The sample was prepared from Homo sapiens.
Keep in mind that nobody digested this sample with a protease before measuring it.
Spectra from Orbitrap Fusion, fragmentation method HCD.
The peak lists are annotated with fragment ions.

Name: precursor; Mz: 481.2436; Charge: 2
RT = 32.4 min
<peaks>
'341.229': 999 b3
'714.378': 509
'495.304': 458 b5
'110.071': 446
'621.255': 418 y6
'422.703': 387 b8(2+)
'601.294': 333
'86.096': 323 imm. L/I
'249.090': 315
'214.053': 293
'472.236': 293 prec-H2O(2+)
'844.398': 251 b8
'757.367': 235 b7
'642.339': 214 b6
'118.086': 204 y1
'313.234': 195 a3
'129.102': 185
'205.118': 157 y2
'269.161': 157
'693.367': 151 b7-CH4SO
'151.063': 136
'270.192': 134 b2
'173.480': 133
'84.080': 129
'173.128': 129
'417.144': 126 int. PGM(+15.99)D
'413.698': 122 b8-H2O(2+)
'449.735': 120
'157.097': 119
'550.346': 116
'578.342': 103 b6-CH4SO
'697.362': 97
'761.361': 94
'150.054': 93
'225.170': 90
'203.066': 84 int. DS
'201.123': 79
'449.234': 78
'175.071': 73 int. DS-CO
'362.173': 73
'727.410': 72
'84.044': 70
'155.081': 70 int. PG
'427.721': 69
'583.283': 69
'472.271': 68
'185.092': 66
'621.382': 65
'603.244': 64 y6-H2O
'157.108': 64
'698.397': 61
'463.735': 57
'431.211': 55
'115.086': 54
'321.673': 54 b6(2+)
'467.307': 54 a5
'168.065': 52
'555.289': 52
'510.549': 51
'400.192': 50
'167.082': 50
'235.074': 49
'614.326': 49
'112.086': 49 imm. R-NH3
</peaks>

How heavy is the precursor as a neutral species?
Computed: 960.473 Da. Method: (m/z − 1.00728) × 2.

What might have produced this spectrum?
1. RLAPGM(+15.99)DSV [0.99]

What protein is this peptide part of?
Collagen alpha-1(VII) chain (COL7A1, Q02388), residues 1202 to 1210.